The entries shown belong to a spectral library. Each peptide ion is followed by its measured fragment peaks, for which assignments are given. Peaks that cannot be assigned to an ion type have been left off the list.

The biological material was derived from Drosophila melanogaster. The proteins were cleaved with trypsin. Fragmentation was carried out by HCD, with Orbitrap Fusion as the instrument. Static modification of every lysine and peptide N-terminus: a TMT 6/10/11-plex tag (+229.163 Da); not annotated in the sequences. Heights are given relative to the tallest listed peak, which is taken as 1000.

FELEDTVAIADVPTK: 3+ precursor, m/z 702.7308
	120.081 42 "imm. F"
	157.134 57 "internal-AI-CO"
	185.128 54 "internal-AI"
	230.170 288 "cleaved tag"
	287.692 56 "y3++"
	300.155 48 "internal-IAD"
	371.192 25 "internal-AIAD"
	376.275 351 "y1"
	377.239 30 "b1"
	477.323 150 "y2"
	506.281 95 "b2"
	556.366 30 "y3-H2O"
	557.349 38 "y3-NH3"
	574.376 1000 "y3"
	619.365 127 "b3"
	673.444 111 "y4"
	748.408 161 "b4"
	788.471 115 "y5"
	859.509 85 "y6"
	863.435 295 "b5"
	936.489 25 "a6"
	946.472 307 "b6-H2O"
	964.482 430 "b6"
	1035.556 29 "a7"
	1045.538 57 "b7-H2O"
	1063.551 146 "b7"
	1134.587 320 "b8"
	1433.738 27 "b11"
Confidence: 99%

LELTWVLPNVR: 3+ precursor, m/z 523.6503
	158.093 17 "y1-NH3"
	159.092 545 "imm. W"
	175.119 108 "y1"
	186.124 17 "internal-NV-CO"
	212.103 114 "internal-PN"
	214.119 19 "internal-NV"
	230.170 52 "cleaved tag"
	243.145 105 "y4++"
	257.161 25 "y2-NH3"
	258.160 45 "internal-WV-CO"
	260.139 16 "internal-TW-CO"
	274.187 33 "y2"
	286.155 22 "internal-WV"
	288.134 20 "internal-TW"
	311.171 63 "internal-PNV"
	315.259 32 "a1"
	325.187 16 "internal-LPN"
	343.254 84 "b1"
	371.204 59 "y3-NH3"
	388.230 73 "y3"
	444.302 41 "a2"
	468.256 155 "y4-NH3"
	472.297 391 "b2"
	485.283 1000 "y4"
	557.386 61 "a3"
	581.340 41 "y5-NH3"
	585.381 350 "b3"
	598.367 538 "y5"
	658.434 74 "a4"
	668.418 342 "b4-H2O"
	686.429 675 "b4"
	697.436 384 "y6"
	844.513 105 "a5"
	854.497 113 "b5-H2O"
	872.508 273 "b5"
	883.515 109 "y7"
	943.582 16 "a6"
	971.577 97 "b6"
Confidence: 99%

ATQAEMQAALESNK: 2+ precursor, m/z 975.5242
	230.170 1000 "cleaved tag"
	273.212 150 "a1"
	301.207 243 "b1"
	374.260 64 "a2"
	376.275 177 "y1"
	402.255 173 "b2"
	490.318 105 "y2"
	502.318 79 "a3"
	530.313 263 "b3"
	573.356 58 "a4"
	577.350 281 "y3"
	601.350 201 "b4"
	702.398 76 "a5"
	706.393 163 "y4"
	730.393 362 "b5"
	819.477 112 "y5"
	861.433 145 "b6"
	890.515 145 "y6"
	961.555 133 "y7"
	967.013 62 "parent-NH3++"
	989.492 173 "b7"
	1060.529 155 "b8"
	1089.608 49 "y8"
	1131.565 152 "b9"
	1220.650 53 "y9"
	1221.653 68 "y9 iso1"
	1244.650 45 "b10"
	1245.653 50 "b10 iso1"
Confidence: 99%